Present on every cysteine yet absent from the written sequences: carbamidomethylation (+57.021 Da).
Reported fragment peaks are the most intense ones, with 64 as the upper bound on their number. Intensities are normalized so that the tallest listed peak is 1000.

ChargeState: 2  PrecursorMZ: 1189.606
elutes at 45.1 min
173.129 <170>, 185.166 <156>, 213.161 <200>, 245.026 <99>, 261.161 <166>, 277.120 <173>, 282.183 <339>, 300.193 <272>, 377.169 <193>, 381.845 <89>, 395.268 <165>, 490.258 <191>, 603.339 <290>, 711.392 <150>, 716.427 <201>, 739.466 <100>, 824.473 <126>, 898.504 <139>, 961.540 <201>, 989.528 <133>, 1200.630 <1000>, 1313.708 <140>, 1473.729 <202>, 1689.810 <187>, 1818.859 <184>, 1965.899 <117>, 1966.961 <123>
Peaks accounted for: 377.17 y3 +DDK; 490.26 y4 +L; 603.34 y5 +L; 716.43 y6 +I; 989.53 y8 +SW; 1200.63 y10 +PN; 1313.71 y11 +I; 1473.73 y12 +C; 1689.81 y14 +SE; 1818.86 y15 +E; 1965.90 y16 +F; 213.16 b2 +LV; 300.19 b3 +S; 282.18 b3-H2O; 395.27 b4-H2O; 185.17 a2; 261.16 internal IF; 277.12 internal FE
Top candidate: LVSIFESECIPNSWILLDDK
Reliability: 0.99
Mods: only the fixed ones; Bonds covered: 13 of 19; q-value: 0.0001; Order not fixed by the main ion series: L1-V2, S7-E8, P11-N12, S13-W14, D18-K20

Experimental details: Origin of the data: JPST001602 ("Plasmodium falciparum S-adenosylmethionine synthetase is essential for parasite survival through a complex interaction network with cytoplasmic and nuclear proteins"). Sample conditions: organism: Plasmodium falciparum; strain: NF54; extract: streptavidin pull-down of biotinylated proteins; method: nanoLC-MS/MS Orbitrap Exploris 480 DDA positive mode. The digest was prepared with trypsin. Peptide fragmentation: HCD.